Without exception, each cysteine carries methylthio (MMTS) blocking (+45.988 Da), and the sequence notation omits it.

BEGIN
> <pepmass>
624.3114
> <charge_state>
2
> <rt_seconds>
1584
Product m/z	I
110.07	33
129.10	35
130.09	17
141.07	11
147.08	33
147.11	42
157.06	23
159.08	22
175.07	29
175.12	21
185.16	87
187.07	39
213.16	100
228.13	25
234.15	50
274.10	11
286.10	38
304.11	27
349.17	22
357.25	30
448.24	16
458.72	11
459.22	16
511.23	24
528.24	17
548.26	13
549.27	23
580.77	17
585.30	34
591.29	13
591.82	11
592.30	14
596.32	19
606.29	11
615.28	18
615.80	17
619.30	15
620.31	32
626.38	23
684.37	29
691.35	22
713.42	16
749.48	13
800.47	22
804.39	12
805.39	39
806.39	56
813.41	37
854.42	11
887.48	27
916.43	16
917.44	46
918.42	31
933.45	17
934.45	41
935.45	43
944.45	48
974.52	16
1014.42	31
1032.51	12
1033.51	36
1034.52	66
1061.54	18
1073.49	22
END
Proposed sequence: GESSSSSPATPIK (very strong)
Modifications: none
Molecular formula: C51H86N14O22
Error: +3.3 ppm
Intensity explained: 18%
Bond coverage: 7 of 12
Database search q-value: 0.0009
Precursor neutral mass: 1246.608 Da
Fragment assignments:
  147.11 y(1)
  357.25 y(3)
  626.38 y(6)
  713.42 y(7)
  887.48 y(9)
  974.52 y(10)
  1061.54 y(11)
  187.07 b(2)
  274.10 b(3)
  129.10 y(1)-H2O
  130.09 y(1)-NH3
  159.08 a(2)
  615.80 parent-NH3²⁺

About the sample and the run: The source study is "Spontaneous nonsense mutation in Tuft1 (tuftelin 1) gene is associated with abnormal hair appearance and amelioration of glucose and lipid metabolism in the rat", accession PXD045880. Sample from Rattus norvegicus. Sample details: strain: BXH6 recombinant inbred; material: liver; genotype: wild type. The protease here was trypsin. Acquired on Orbitrap Exploris 480 with HCD.